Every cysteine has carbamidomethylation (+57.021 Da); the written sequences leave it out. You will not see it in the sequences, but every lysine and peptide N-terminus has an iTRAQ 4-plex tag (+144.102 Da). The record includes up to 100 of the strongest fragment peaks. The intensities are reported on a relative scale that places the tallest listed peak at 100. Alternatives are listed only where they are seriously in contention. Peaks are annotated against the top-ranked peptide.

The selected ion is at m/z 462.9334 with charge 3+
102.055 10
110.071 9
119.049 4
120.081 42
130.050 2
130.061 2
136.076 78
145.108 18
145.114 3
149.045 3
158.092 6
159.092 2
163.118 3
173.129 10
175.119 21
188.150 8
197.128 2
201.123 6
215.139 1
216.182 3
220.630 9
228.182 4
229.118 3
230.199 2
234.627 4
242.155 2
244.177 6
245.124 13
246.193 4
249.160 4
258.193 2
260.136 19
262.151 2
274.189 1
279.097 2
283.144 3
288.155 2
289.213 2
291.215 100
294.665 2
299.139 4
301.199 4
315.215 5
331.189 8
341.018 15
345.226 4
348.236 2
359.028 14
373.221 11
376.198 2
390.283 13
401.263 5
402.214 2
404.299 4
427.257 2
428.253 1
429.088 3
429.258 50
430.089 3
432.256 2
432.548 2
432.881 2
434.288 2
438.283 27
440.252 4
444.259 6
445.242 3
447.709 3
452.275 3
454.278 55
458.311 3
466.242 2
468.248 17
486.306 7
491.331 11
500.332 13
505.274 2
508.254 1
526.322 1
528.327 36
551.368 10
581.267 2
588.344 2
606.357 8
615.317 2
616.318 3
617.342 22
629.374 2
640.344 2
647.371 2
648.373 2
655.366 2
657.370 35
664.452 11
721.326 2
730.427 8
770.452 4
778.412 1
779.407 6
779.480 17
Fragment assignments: 291.215 y1+ +K, 454.278 y2+ +Y, 617.342 y3+ +Y, 730.427 y4+ +L, 244.177 b1+ +V, 315.215 b2+ +A, 429.258 b3+ +N, 528.327 b4+ +V, 657.370 b5+ +E, 770.452 b6+ +L, 274.189 y1-NH3+, 640.344 b5-NH3+, 216.182 a1+, 401.263 a3+, 500.332 a4+, 629.374 a5+, 201.123 int VE-CO, 229.118 int VE, 102.055 E immonium, 136.076 Y immonium, 145.108 tag ion
Suggested sequence: VANVELYYK (prob. 99%)
Modifications: only the fixed ones
Formula: C60[13C]6H103N13[15N]2O17
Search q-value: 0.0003
Measured neutral mass: 1385.778 Da

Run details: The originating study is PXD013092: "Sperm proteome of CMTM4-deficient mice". This one is from Mus musculus. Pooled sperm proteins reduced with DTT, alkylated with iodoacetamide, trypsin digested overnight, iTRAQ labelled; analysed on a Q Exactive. Experimental condition: material: sperm; itraq mix: Cmtm4 knockout and wild type. The protease here was trypsin. Spectra were acquired on Q Exactive.